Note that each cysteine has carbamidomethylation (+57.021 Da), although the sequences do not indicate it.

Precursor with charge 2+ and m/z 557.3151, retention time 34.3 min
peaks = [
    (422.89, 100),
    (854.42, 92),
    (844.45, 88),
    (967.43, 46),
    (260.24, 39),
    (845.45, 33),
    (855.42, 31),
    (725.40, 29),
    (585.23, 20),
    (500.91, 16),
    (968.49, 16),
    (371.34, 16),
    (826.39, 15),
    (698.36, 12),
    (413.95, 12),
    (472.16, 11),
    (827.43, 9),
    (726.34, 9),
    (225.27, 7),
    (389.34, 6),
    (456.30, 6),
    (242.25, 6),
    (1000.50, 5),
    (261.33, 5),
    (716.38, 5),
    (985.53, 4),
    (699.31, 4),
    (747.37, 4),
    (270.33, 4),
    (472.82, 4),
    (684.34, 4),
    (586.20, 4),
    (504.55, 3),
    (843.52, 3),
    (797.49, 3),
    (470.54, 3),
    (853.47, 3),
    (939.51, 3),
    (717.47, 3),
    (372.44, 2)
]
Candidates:
1. LGVPSRN[Deamidated]EIK - very high, 99%
Modified residues: deamidation on N7
Elemental formula: C48H84N14O16
Precursor error: -3.0 ppm
Explained intensity: 82%
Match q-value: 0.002
From protein: Polyhydroxyalkanoate granule-associated protein GA2 (PP_5007, Q88D21)
Protein positions: 106-115
Protein's organism: Pseudomonas putida
Assigned peaks: 260.24 y2 | 389.34 y3 | 747.37 y6 | 844.45 y7 | 422.89 y7 2+ | 472.16 y8 2+ | 1000.50 y9 | 500.91 y9 2+ | 270.33 b3 | 725.40 b7 | 854.42 b8 | 967.43 b9 | 413.95 y7-H2O 2+ | 939.51 a9 | 826.39 y7-H2O or a8 | 726.34 b7 13C | 845.45 y7 13C | 855.42 b8 13C | 968.49 b9 13C

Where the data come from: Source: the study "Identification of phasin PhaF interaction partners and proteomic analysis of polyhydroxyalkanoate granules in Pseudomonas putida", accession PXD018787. The sample comes from Pseudomonas putida KT2440. Enzyme used for proteolysis: trypsin. Acquisition: CID on LTQ Orbitrap Velos. Low-resolution MS/MS; allow 0.5 m/z on fragment masses.